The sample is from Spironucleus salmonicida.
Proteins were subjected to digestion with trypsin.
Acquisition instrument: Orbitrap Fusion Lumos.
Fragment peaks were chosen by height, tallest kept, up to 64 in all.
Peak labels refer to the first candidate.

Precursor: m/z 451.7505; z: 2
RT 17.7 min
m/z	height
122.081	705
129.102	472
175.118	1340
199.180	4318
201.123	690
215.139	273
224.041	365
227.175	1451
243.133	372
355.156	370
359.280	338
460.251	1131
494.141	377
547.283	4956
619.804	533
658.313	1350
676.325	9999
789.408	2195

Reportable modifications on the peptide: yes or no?
No.

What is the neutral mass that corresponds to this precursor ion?
The value is 901.486 Da, the product of (m/z − 1.00728) and 2.

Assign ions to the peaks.
ion	m/z
y1	175.12
a2	199.18
LE-CO internal	215.14
b2	227.18
LE internal	243.13
y4	460.25
y5	547.28
y6-H2O	658.31
y6	676.33
y7	789.41

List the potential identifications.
{"LLESGVER": 0.99}

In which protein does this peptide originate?
Ubiquitin like protein (SS50377_12268, V6LSC9), residues 96 to 103.

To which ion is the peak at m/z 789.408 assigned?
At m/z 789.408: y7, corresponding to the last 7 residues (LESGVER), charge 1+.